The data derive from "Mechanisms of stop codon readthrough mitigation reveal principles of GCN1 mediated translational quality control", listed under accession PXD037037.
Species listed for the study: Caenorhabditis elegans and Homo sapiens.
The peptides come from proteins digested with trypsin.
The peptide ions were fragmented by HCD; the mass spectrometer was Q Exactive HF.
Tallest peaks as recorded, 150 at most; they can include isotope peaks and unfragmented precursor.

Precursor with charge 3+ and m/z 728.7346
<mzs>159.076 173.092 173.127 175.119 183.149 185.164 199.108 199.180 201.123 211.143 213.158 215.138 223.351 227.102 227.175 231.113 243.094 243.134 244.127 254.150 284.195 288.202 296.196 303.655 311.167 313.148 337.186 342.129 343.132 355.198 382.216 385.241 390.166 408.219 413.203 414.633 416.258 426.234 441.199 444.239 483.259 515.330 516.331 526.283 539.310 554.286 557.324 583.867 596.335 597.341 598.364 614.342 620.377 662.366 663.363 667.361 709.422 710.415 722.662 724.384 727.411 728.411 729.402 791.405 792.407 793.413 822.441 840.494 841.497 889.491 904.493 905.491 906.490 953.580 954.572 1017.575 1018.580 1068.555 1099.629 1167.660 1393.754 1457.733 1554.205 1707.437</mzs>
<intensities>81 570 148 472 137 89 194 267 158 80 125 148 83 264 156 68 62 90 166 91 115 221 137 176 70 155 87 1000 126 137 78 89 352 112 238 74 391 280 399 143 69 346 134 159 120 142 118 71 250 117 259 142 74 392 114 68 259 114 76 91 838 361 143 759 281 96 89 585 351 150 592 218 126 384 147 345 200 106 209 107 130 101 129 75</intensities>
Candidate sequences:
1. TAASLLGLPEDVLLEM[+15.9949]VQIR (confidence 99%)
Modifications: oxidation on M16; Monoisotopic mass: 2183.1872 Da; Cleavages seen: 14 of 19; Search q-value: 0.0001; From protein: Unconventional myosin-XIX (MYO19, Q96H55); Position in protein: 333-352; Taxon: Homo sapiens; Residues the ladder does not order: T1-A2, S4-L5, L8-D11
Fragment ions:
AS internal	159.076
b2	173.092
SL-CO internal	173.127
y1	175.119
LP-CO internal	183.149
VL-CO internal	185.164
PE-CO internal	199.108
LL-CO internal	199.180
SL internal	201.123
LP internal	211.143
VL internal	213.158
LE-CO internal	215.138
PE internal	227.102
LL internal	227.175
LE internal	243.134
b3	244.127
LLG internal	284.195
y2	288.202
b4-H2O	313.148
PED internal	342.129
PED internal iso1	343.132
ASLL internal	385.241
LEM[+15.9949] internal	390.166
y3	416.258
b5-H2O	426.234
PEDV internal	441.199
b5	444.239
y4	515.330
y4 iso1	516.331
b6-H2O	539.310
b6	557.324
b7-H2O	596.335
b7-H2O iso1	597.341
y5-CH4SO	598.364
b7	614.342
y5	662.366
y5 iso1	663.363
PEDVLL internal	667.361
b8-H2O	709.422
y6-CH4SO	727.411
y6-CH4SO iso1	728.411
y6	791.405
y6 iso1	792.407
y6 iso2	793.413
y7-CH4SO	840.494
y7-CH4SO iso1	841.497
y7	904.493
y7 iso1	905.491
y7 iso2	906.490
y8-CH4SO	953.580
y8	1017.575
y8 iso1	1018.580
b11	1068.555
y9-NH3	1099.629